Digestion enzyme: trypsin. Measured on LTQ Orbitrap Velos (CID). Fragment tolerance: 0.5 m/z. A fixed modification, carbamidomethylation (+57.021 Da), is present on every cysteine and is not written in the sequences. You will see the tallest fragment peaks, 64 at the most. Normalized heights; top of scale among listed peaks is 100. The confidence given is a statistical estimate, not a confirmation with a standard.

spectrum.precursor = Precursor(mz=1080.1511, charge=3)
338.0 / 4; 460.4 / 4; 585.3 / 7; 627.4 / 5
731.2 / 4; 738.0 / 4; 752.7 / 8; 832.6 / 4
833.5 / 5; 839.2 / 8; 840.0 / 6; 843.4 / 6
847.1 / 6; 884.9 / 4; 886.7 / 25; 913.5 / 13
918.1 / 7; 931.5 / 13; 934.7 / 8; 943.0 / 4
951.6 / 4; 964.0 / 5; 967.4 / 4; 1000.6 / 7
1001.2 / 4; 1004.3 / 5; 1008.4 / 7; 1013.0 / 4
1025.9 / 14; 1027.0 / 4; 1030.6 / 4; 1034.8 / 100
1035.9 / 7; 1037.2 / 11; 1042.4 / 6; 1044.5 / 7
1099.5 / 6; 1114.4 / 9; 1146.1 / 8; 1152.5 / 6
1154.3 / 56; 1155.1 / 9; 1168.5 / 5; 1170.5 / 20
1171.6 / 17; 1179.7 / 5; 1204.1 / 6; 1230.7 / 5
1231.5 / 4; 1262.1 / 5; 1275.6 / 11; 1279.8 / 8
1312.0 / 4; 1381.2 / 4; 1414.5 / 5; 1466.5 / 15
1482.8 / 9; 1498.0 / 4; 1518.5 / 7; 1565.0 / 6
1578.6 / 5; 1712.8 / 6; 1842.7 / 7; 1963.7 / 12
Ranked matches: {"CSETPEQVPAAPQAPGVEN[Deamidated]PPEADCMIGTGK": "possible, 50%"}
Peak annotations: 1275.6 y12 | 886.7 y17²⁺ | 1034.8 y20²⁺ | 1154.3 y23²⁺ | 1204.1 y24²⁺ | 1381.2 y27²⁺ | 931.5 b8 | 1099.5 b10 | 1170.5 b11 | 1466.5 b14 | 1963.7 b19 | 1179.7 b23²⁺ | 1025.9 y20-H2O²⁺ | 1152.5 b11-H2O | 913.5 y18-H2O²⁺ or b8-H2O | 1171.6 b11 13C